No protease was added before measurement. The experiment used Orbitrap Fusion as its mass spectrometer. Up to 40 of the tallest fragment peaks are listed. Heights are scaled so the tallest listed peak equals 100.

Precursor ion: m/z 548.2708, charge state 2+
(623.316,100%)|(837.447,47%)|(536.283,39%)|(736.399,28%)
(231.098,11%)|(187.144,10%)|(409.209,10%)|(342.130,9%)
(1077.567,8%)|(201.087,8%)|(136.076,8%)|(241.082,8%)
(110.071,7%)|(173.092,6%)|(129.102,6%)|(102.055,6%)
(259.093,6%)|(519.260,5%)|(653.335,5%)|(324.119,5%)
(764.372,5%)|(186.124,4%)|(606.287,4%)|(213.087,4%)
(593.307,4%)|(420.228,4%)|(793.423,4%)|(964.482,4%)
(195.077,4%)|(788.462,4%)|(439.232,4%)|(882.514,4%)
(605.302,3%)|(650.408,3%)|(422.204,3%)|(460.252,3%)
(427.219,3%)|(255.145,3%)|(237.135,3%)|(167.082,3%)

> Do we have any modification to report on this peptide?
No modification to report.

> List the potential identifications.
EETISPRTY
ID confidence: confident, 99%
Lower-ranked matches: none

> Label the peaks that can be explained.
102.06 -> a1, 136.08 -> immonium Y, 231.10 -> a2, 241.08 -> b2-H2O, 259.09 -> b2, 342.13 -> b3-H2O, 422.20 -> y3-NH3, 439.23 -> y3, 519.26 -> y4-NH3, 536.28 -> y4, 605.30 -> y5-H2O, 606.29 -> y5-NH3, 623.32 -> y5, 736.40 -> y6, 837.45 -> y7

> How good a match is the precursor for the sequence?
The error is +2.4 ppm, given a calculated m/z of 548.2695.

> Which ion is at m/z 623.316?
m/z 623.316 is assigned as y5, that is, the last 5 residues (SPRTY), charge 1+.

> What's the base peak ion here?
At m/z 623.316: y5, corresponding to the last 5 residues (SPRTY), charge 1+.